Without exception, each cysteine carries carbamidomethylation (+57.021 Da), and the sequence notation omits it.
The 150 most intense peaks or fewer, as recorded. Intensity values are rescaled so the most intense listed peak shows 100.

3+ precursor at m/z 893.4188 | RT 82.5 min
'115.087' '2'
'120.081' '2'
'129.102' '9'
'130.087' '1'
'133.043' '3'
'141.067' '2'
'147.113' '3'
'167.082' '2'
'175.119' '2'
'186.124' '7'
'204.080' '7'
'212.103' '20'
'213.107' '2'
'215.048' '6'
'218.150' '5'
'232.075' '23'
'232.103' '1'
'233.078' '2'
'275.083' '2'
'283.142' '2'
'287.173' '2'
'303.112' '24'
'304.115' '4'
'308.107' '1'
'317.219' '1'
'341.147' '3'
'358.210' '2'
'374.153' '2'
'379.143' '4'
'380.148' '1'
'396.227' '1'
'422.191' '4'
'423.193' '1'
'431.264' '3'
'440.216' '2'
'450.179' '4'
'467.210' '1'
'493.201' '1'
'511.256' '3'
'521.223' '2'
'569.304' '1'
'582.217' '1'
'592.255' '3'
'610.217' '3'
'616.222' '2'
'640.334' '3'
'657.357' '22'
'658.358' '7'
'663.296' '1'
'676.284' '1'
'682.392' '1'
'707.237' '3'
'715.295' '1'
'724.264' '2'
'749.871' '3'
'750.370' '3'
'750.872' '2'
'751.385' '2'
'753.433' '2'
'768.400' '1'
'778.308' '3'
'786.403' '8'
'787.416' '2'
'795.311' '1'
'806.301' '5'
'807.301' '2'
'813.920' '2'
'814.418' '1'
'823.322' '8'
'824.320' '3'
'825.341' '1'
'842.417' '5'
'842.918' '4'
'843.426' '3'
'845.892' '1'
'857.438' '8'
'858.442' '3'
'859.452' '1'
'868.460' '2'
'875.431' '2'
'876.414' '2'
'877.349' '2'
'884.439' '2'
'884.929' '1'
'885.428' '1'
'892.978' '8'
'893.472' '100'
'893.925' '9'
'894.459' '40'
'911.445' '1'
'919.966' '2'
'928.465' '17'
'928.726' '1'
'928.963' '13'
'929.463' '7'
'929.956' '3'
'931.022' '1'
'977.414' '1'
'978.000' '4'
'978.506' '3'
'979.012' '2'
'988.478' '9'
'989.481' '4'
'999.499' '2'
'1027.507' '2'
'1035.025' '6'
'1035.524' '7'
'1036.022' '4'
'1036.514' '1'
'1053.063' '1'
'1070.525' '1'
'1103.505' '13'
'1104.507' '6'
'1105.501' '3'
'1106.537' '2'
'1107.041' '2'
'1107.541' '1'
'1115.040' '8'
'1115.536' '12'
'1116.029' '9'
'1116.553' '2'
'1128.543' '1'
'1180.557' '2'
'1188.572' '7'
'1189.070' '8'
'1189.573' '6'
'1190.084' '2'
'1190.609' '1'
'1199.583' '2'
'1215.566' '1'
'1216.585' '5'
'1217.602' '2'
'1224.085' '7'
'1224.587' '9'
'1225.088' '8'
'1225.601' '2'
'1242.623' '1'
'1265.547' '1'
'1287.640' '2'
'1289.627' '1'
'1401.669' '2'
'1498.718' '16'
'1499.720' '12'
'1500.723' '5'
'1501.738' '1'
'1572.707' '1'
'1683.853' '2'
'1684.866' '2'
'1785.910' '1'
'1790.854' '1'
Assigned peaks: 147.113: y1 +K, 218.150: y2 +A, 317.219: y3 +V, 431.264: y4 +N, 657.357: y6 +PE, 786.403: y7 +E, 857.438: y8 +A, 988.478: y9 +M, 1103.505: y10 +D, 1216.585: y11 +L, 1287.640: y12 +A, 1401.669: y13 +N, 1498.718: y14 +P, 749.871: y14 2+, 813.920: y15 2+ +K, 1683.853: y16 +G, 842.417: y16 2+, 928.465: y18 2+ +AT, 978.000: y19 2+ +V, 1035.025: y20 2+ +N, 1115.040: y21 2+ +C, 1188.572: y22 2+ +F, 1224.085: y23 2+ +A, 232.075: b2 +AC, 303.112: b3 +A, 450.179: b4 +F, 610.217: b5 +C, 724.264: b6 +N, 823.322: b7 +V, 845.892: b16 2+, 129.102: y1-H2O, 130.087: y1-NH3, 640.334: y6-NH3, 768.400: y7-H2O, 1199.583: y11-NH3, 884.439: y17-NH3 2+, 919.966: y18-NH3 2+, 1106.537: y21-NH3 2+, 1215.566: y23-NH3 2+, 707.237: b6-NH3, 806.301: b7-NH3, 877.349: b8-NH3, 977.414: b9-H2O, 204.080: a2, 582.217: a5, 186.124: GK internal, 212.103: PN internal, 275.083: CN internal, 283.142: PNA internal, 287.173: TGK internal, 308.107: FC internal, 341.147: PEN internal, 358.210: ATGK internal, 374.153: CNV internal, 379.143: CAF internal, 396.227: PNAL internal, 440.216: PENV internal, 511.256: PNALD internal, 120.081: imm. F, 133.043: imm. C(cam), 213.107: PN internal isotope, 233.078: b2 isotope, 304.115: b3 isotope, 380.148: CAF internal isotope, 658.358: y6 isotope, 750.370: y14 2+ isotope, 750.872: y14 2+ 2nd isotope, 807.301: b7-NH3 isotope, 814.418: y15 2+ isotope, 824.320: b7 isotope, 842.918: y16 2+ isotope, 843.426: y16 2+ 2nd isotope, 858.442: y8 isotope, 859.452: y8 2nd isotope, 928.963: y18 2+ isotope, 929.463: y18 2+ 2nd isotope, 978.506: y19 2+ isotope, 979.012: y19 2+ 2nd isotope, 989.481: y9 isotope, 1035.524: y20 2+ isotope, 1036.022: y20 2+ 2nd isotope, 1104.507: y10 isotope, 1105.501: y10 2nd isotope, 1107.041: y21-NH3 2+ isotope, 1107.541: y21-NH3 2+ 2nd isotope, 1115.536: y21 2+ isotope, 1116.029: y21 2+ 2nd isotope, 1189.070: y22 2+ isotope, 1189.573: y22 2+ 2nd isotope, 1190.084: y22 2+ 3rd isotope, 1224.587: y23 2+ isotope, 1225.088: y23 2+ 2nd isotope, 1499.720: y14 isotope, 1500.723: y14 2nd isotope, 1501.738: y14 3rd isotope, 1684.866: y16 isotope
Peptide: ACAFCNVATGKPNALDMAEPENVAK - very high, 99%
Elemental formula: C112H180N32O38S3; Monoisotopic mass: 2677.2298 Da; Intensity explained: 66%; Backbone bonds with an ion: 21 of 24

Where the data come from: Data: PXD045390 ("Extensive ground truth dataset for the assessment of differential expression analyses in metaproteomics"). Protein digestion was performed with trypsin. The instrument was Orbitrap Exploris 480, and the fragmentation method was HCD.